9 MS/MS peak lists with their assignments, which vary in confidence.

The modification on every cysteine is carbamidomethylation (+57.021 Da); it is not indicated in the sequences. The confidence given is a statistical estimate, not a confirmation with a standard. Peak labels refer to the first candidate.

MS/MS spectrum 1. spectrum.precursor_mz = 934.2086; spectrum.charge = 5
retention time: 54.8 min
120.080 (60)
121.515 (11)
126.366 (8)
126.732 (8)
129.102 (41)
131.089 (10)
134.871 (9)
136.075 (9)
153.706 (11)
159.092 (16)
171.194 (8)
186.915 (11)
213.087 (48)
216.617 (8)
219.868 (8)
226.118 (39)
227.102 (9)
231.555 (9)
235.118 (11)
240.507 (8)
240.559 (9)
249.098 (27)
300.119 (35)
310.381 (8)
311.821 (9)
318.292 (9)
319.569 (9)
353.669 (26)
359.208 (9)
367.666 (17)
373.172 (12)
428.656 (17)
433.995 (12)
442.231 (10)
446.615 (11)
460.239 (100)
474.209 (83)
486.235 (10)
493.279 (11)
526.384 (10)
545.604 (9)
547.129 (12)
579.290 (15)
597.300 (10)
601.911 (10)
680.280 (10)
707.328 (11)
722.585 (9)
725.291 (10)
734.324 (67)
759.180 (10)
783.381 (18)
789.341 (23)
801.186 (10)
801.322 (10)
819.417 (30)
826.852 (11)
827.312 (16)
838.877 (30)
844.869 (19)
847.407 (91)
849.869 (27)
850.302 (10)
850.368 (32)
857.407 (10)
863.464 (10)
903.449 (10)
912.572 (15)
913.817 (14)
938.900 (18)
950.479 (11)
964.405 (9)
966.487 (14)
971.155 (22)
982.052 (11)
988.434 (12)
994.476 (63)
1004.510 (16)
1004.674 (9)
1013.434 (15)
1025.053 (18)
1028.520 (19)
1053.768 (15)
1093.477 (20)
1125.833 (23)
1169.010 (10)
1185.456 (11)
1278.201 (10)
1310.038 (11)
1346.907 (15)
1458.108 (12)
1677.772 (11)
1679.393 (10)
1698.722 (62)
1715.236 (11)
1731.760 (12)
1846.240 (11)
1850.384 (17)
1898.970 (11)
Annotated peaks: 460.24: y4 | 597.30: y5 +H | 783.38: y6 +W | 1013.43: y8 +DD | 1698.72: y13 | 849.87: y13 2+ | 249.10: b2 +(-17.03)-QH | 474.21: b4 +PQ | 734.32: b6 +PY | 367.67: b6 2+ | 847.41: b7 +I | 994.48: b8 +F | 129.10: y1-H2O | 442.23: y4-H2O | 579.29: y5-H2O | 819.42: a7 | 966.49: a8 | 300.12: internal PDS | 486.24: internal PQPY | 801.32: internal PEWCLD | 120.08: F immonium | 136.08: Y immonium | 159.09: W immonium | 850.37: y13 2+ isotope
Likeliest peptide: (-17.03)-QHPQPYIFPDSPGGTSYERYDCYKVPEWCLDDWHPSEK
Posterior probability: 90%
Mass error: -4.4 ppm; Organism: Homo sapiens; Neutral mass: 4666.007 Da

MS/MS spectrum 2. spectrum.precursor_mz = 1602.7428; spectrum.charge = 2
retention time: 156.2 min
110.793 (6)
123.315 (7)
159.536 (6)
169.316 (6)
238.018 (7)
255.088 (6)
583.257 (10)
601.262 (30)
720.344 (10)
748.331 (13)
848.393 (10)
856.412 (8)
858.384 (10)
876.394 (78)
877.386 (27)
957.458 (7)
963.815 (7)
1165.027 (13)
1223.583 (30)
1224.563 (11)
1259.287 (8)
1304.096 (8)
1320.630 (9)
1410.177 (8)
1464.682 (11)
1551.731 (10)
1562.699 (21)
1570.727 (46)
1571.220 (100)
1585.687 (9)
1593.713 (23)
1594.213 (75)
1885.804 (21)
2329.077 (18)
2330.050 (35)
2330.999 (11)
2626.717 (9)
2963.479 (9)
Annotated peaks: 856.41: y7 | 957.46: y8 +T | 1223.58: y10 +HE | 1551.73: y14 | 2329.08: y21 | 1165.03: y21 2+ | 601.26: b5 | 748.33: b6 +F | 876.39: b7 +Q | 1320.63: b11 | 583.26: b5-H2O | 858.38: b7-H2O | 2331.00: b21-H2O | 848.39: a7 | 1570.73: prec-CH4SO 2+ | 1593.71: prec-H2O 2+ | 1594.21: prec-NH3 2+ | 1571.22: prec-CH4SO 2+ isotope
Likeliest peptide: CPETLFQPSFIGM(+15.99)ESAGIHETTYNSIMK
Posterior probability: 90%
Mass error: +3.0 ppm; Neutral mass: 3203.471 Da

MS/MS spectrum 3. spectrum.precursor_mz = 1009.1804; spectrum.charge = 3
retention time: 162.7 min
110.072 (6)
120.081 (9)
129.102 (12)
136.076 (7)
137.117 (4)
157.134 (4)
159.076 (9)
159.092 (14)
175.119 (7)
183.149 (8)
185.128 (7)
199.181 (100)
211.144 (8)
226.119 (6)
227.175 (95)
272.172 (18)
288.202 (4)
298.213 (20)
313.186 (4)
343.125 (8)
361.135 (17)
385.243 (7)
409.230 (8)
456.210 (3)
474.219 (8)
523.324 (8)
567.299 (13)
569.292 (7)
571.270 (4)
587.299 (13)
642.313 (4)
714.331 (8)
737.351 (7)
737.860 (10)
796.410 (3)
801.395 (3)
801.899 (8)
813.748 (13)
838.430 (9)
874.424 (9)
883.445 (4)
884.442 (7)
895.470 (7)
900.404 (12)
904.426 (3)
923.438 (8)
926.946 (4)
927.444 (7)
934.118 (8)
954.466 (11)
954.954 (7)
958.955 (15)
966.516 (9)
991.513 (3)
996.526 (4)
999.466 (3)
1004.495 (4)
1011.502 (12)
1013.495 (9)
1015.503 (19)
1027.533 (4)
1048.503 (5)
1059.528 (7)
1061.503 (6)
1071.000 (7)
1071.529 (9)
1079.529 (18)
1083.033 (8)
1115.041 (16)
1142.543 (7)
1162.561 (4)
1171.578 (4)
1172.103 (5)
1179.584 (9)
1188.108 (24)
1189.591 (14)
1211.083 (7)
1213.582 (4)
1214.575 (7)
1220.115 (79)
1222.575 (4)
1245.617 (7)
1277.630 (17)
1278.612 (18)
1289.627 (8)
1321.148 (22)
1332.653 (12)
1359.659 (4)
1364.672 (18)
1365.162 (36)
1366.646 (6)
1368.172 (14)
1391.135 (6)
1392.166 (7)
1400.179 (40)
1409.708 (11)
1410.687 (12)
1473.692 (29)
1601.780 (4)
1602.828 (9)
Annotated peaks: 175.12: y1 +R | 272.17: y2 +P | 409.23: y3 +H | 567.30: y5 +GT | 714.33: y6 +M(+15.99) | 900.40: y7 +W | 1013.50: y8 +L | 1142.54: y9 +E | 1213.58: y10 +A | 1473.69: y12 +PY | 737.35: y12 2+ | 1601.78: y13 +K | 801.40: y13 2+ | 923.44: y15 2+ +ED | 958.96: y16 2+ +A | 1015.50: y17 2+ +I | 1079.53: y18 2+ +Q | 1115.04: y19 2+ +A | 1171.58: y20 2+ +L | 1220.12: y21 2+ +P | 1277.63: y22 2+ +D | 1321.15: y23 2+ +S | 1364.67: y24 2+ +S | 1400.18: y25 2+ +A | 227.18: b2 +LL | 298.21: b3 +A | 385.24: b4 +S | 587.30: b6 +SD | 996.53: b10 | 926.95: y16-CH4SO 2+ | 1071.00: y18-NH3 2+ | 1162.56: y20-H2O 2+ | 1188.11: y21-CH4SO 2+ | 1211.08: y21-H2O 2+ | 1245.62: y22-CH4SO 2+ | 1332.65: y24-CH4SO 2+ | 1368.17: y25-CH4SO 2+ | 569.29: b6-H2O | 199.18: a2 | 157.13: internal LA-CO | 159.08: internal AS | 183.15: internal PL-CO | 185.13: internal LA | 211.14: internal PL | 313.19: internal LAQ | 361.14: internal ASSD | 523.32: internal PLAQI | 110.07: H immonium | 136.08: Y immonium | 159.09: W immonium | 927.44: y16-CH4SO 2+ isotope | 1365.16: y24 2+ isotope
Likeliest peptide: LLASSDPLAQIAEDKPYAELWM(+15.99)GTHPR
Posterior probability: 99%
Mass error: +5.9 ppm; Organism: Homo sapiens; Neutral mass: 3024.519 Da

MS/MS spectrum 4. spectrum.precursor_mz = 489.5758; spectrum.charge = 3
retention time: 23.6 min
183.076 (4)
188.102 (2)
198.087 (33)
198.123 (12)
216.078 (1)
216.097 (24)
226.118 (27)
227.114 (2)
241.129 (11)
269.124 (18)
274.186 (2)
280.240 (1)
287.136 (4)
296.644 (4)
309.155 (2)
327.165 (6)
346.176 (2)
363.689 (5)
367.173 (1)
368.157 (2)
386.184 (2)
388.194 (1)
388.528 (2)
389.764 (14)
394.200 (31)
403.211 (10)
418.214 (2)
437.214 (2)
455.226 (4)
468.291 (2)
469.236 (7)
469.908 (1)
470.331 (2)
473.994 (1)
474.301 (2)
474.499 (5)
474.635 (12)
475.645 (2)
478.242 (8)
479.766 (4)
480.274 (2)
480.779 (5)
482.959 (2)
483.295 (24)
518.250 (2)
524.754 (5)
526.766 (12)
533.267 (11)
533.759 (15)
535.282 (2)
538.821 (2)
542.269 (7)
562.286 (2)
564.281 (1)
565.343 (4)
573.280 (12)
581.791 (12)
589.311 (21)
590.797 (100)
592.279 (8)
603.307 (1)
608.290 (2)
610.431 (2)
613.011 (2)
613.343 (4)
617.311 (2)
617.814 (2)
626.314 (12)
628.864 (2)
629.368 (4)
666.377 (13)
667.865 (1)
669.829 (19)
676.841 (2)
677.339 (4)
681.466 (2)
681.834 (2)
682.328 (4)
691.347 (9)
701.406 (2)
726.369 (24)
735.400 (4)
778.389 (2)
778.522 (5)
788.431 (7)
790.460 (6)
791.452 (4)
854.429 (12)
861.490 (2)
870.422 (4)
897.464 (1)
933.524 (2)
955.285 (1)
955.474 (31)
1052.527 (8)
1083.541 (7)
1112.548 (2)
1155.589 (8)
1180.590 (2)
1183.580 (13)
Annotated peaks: 403.21: y3 +PMR | 589.31: y5 +VS | 726.37: y6 +H | 363.69: y6 2+ | 854.43: y7 +Q | 955.47: y8 +T | 478.24: y8 2+ | 1083.54: y9 +Q | 542.27: y9 2+ | 1180.59: y10 +P | 590.80: y10 2+ | 394.20: y10 3+ | 626.31: y11 2+ +A | 676.84: y12 2+ +T | 216.10: b2 +(+43.01)-AT | 287.14: b3 +A | 386.18: y3-NH3 | 469.24: y8-H2O 2+ | 533.27: y9-H2O 2+ | 533.76: y9-NH3 2+ | 581.79: y10-H2O 2+ | 617.31: y11-H2O 2+ | 198.09: b2-H2O | 269.12: b3-H2O | 188.10: a2 | 198.12: internal PQ-CO | 226.12: internal PQ | 309.16: internal PQT-H2O | 327.17: internal PQT | 367.17: internal TQH | 455.23: internal PQTQ | 592.28: internal PQTQH | 691.35: internal PQTQHV | 617.81: y11-H2O 2+ isotope
Likeliest peptide: (+43.01)-ATAPQTQHVSPMR
Posterior probability: 99%
Mass error: -2.7 ppm; Organism: Homo sapiens; Neutral mass: 1465.706 Da

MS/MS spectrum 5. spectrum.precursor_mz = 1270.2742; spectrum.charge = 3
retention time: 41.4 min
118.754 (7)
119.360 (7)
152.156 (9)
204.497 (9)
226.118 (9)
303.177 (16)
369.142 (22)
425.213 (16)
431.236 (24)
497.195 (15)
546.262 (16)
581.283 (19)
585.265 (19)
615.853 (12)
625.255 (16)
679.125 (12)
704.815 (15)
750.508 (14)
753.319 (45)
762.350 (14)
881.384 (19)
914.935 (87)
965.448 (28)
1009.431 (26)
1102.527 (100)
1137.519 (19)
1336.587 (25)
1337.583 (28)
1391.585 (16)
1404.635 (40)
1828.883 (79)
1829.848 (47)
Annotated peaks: 303.18: y2 +QR | 431.24: y3 +Q | 546.26: y4 +D | 1102.53: y9 | 1404.64: y12 +SSQ | 1828.88: y16 | 914.94: y16 2+ | 965.45: y17 2+ +T | 369.14: b3-NH3 | 497.20: b4-NH3 | 625.26: b5-NH3 | 753.32: b6-NH3 | 881.38: b7-NH3 | 1009.43: b8-NH3 | 1336.59: b11-NH3 | 226.12: internal PQ | 425.21: internal PQAQ | 1337.58: b11-NH3 isotope
Likeliest peptide: QEQQQQQQQQAAAVAAAATPQAQSSQPQSMLDQQR with an M+1 precursor
Posterior probability: 50%
Also possible: none of these 50%
Neutral mass: 3807.801 Da (M+1 peak)

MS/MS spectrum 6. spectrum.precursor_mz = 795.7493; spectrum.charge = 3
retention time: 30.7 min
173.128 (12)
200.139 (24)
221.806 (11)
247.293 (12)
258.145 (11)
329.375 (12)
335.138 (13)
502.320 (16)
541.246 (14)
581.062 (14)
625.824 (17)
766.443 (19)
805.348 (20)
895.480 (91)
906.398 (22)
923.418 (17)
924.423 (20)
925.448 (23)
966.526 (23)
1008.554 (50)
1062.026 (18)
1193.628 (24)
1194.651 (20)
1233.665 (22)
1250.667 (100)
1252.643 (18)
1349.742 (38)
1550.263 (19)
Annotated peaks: nothing assigned
Likeliest peptide: unknown
Neutral mass: 2384.226 Da

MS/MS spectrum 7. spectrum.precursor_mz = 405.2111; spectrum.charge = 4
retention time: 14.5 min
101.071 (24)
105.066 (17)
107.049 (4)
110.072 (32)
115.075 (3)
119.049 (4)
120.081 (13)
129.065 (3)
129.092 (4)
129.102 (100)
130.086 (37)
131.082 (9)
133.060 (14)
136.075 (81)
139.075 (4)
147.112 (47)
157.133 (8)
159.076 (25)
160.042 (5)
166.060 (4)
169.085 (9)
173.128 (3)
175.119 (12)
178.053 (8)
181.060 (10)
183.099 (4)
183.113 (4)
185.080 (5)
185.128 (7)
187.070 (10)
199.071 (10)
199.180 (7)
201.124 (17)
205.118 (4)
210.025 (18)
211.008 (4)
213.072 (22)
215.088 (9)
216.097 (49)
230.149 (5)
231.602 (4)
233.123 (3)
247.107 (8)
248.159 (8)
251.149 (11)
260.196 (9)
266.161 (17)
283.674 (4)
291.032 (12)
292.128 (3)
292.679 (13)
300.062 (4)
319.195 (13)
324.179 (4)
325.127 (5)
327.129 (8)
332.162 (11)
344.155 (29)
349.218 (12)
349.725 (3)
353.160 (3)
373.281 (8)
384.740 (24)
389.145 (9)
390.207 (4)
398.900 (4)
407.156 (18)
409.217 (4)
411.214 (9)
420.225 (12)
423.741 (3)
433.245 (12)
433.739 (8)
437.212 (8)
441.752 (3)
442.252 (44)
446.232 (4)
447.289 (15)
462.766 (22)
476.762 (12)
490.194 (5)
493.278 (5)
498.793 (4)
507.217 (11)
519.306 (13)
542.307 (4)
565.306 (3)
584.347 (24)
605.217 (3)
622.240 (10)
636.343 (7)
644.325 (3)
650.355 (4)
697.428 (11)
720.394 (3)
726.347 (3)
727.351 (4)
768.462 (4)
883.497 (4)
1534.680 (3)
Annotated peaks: 147.11: y1 +K | 248.16: y2 +T | 319.20: y3 +A | 447.29: y4 +K | 584.35: y5 +H | 292.68: y5 2+ | 697.43: y6 +L | 349.22: y6 2+ | 768.46: y7 +A | 384.74: y7 2+ | 883.50: y8 +N(+0.98) | 442.25: y8 2+ | 498.79: y9 2+ +L | 216.10: b2 +SQ | 344.16: b3 +Q | 507.22: b4 +Y | 622.24: b5 +D | 129.10: y1-H2O | 130.09: y1-NH3 | 230.15: y2-H2O | 283.67: y5-H2O 2+ | 433.25: y8-H2O 2+ | 433.74: y8-NH3 2+ | 199.07: b2-NH3 | 327.13: b3-NH3 | 490.19: b4-NH3 | 605.22: b5-NH3 | 727.35: b13-H2O 2+ | 157.13: internal AL-CO | 159.08: internal N(+0.98)A-CO | 185.13: internal AL | 187.07: internal N(+0.98)A | 251.15: internal LH | 266.16: internal HK | 292.13: internal QY | 407.16: internal QYD | 437.21: internal N(+0.98)ALH | 101.07: Q immonium | 110.07: H immonium | 136.08: Y immonium
Likeliest peptide: SQQYDLN(+0.98)ALHKATK
Posterior probability: 99%
Mass error: -0.3 ppm; Organism: Homo sapiens; Neutral mass: 1616.815 Da

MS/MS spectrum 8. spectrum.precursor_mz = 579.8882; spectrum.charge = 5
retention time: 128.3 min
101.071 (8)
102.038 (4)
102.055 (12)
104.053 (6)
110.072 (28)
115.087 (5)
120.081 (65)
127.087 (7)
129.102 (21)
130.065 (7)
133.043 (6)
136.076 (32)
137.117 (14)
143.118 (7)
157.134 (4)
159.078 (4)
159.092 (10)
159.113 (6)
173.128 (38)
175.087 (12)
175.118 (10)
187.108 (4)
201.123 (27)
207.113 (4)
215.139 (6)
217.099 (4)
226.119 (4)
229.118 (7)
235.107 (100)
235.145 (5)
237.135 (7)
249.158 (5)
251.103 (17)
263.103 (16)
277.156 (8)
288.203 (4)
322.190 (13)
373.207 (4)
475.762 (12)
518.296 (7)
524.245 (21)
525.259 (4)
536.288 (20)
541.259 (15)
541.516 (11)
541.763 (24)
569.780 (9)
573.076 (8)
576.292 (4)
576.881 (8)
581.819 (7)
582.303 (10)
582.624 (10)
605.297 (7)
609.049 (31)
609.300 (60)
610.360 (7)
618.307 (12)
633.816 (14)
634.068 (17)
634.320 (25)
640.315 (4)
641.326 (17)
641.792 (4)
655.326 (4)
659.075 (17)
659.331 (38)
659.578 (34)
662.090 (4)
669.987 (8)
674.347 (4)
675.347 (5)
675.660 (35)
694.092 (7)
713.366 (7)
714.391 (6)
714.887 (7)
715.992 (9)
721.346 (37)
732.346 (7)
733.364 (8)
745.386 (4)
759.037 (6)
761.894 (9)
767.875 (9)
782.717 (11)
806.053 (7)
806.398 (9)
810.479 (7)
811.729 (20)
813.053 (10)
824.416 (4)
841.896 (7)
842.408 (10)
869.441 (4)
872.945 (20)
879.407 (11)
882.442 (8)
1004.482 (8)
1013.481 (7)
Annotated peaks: 175.12: y1 +R | 322.19: y2 +F | 226.12: y3 2+ +E | 475.76: y7 2+ | 536.29: y12 3+ | 618.31: y14 3+ +MD | 675.66: y16 3+ +GD | 721.35: y17 3+ +H | 759.04: y18 3+ +L | 782.72: y19 3+ +A | 811.73: y20 3+ +S | 263.10: b2 +DF | 1004.48: y16-NH3 2+ | 235.11: a2 | 101.07: Q immonium | 102.06: E immonium | 104.05: M immonium | 110.07: H immonium | 120.08: F immonium
Likeliest peptide: DFTVSALHGDMDQKERDVIMREFR
Posterior probability: 99%
Mass error: +8.4 ppm; Organism: Homo sapiens; Neutral mass: 2894.405 Da

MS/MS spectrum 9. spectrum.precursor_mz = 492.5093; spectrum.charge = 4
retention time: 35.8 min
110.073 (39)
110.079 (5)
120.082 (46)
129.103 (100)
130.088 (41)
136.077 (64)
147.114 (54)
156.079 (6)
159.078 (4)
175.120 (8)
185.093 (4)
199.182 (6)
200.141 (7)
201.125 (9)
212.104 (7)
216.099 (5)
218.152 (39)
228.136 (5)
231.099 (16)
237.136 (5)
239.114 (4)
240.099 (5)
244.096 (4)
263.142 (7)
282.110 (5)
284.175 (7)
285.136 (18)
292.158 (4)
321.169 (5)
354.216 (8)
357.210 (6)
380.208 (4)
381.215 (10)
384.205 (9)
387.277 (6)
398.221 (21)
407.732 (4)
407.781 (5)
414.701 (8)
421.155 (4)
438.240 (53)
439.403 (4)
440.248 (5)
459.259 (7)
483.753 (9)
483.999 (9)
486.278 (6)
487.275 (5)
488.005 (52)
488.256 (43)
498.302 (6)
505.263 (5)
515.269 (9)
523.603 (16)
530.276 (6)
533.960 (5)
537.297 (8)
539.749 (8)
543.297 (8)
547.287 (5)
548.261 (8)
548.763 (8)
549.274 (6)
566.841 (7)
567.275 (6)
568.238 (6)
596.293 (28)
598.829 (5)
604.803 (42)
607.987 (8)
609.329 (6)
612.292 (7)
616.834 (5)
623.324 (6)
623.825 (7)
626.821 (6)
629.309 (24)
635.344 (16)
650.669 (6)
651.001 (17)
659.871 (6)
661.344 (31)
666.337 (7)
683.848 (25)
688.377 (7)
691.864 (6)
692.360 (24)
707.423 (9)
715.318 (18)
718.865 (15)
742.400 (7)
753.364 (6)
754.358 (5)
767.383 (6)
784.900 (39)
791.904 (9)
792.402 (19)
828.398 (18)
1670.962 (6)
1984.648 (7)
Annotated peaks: 147.11: y1 +K | 218.15: y2 +A | 381.22: y3 +Y | 438.24: y4 +G | 567.28: y5 +E | 548.26: y9 2+ | 604.80: y10 2+ +L | 661.34: y11 2+ +L | 791.90: y13 2+ +FN | 380.21: b6 2+ | 129.10: y1-H2O | 130.09: y1-NH3 | 200.14: y2-H2O | 201.13: y2-NH3 | 549.27: y5-H2O | 539.75: y9-NH3 2+ | 596.29: y10-NH3 2+ | 239.11: b2-H2O | 240.10: b2-NH3 | 515.27: b4-NH3 | 629.31: b5-NH3 | 742.40: b6-NH3 | 635.34: b10-NH3 2+ | 691.86: b11-H2O 2+ | 692.36: b11-NH3 2+ | 784.90: b13-H2O 2+ | 488.01: prec-H2O 4+ | 488.26: prec-NH3 4+ | 216.10: internal EN-CO | 228.14: internal NL | 244.10: internal EN | 120.08: F immonium | 136.08: Y immonium | 548.76: y9 2+ isotope
Likeliest peptide: QQKFNLLREENEGYAK
Posterior probability: 99%
Mass error: +8.8 ppm; Organism: Homo sapiens; Neutral mass: 1966.008 Da

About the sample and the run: Taxon: Homo sapiens. The proteins were cleaved with trypsin. Acquired with HCD fragmentation.